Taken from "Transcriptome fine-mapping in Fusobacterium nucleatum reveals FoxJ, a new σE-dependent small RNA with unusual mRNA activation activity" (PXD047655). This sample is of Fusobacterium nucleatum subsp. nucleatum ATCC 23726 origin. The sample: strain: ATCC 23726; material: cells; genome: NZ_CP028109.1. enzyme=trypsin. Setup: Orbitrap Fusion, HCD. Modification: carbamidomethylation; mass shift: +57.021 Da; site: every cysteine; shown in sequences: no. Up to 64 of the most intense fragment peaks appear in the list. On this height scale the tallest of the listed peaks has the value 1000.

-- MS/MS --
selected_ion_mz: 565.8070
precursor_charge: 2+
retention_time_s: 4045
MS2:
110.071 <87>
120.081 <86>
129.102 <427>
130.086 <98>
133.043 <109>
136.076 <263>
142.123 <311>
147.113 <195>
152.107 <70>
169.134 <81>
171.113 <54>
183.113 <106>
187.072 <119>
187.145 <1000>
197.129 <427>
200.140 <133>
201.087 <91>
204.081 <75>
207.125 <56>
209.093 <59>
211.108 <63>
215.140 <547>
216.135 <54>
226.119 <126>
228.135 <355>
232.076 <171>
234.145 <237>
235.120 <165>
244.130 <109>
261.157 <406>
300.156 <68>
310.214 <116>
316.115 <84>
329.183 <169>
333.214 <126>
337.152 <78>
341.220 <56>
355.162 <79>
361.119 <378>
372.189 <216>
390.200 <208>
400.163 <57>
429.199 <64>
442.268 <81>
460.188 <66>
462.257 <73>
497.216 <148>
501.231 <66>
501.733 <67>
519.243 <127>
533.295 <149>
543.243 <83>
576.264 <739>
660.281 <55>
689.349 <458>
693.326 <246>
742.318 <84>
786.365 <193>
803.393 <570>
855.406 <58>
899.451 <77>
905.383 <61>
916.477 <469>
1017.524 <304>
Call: ITLNLGEENK (firm)
Modifications: none
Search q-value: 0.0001
Protein match: DUF4261 domain-containing protein (HMPREF0397_2040, D5RFQ5)
Residues: 32-41
Neutral mass: 1129.599 Da
Residues the ladder does not order: none
Peaks accounted for:
187.145	a(2)
576.264	y(5)
803.393	y(7)
215.140	b(2)
916.477	y(8)
689.349	y(6)
197.129	b(2)-H2O
129.102	y(1)-H2O
261.157	y(2)
228.135	int(LN)
1017.524	y(9)
372.189	y(3)-H2O
390.200	y(3)
147.113	y(1)
786.365	y(7)-NH3
329.183	int(TLN)
200.140	int(LN-CO)
519.243	y(4)
187.072	int(GE)
310.214	b(3)-H2O
244.130	y(2)-NH3
130.086	y(1)-NH3
316.115	int(GEE)
442.268	b(4)
899.451	y(8)-NH3
300.156	int(LGE)
501.231	y(4)-H2O
429.199	int(LGEE)
341.220	int(LNL)
171.113	int(LG)
Probably co-isolated: GSTPHFDYVCAEVSK (3+), giving y(2) 234.145, y(3) 333.214, y(4) 462.257, y(5) 533.295, y(6) 693.326, b(7) 742.318, b(8) 905.383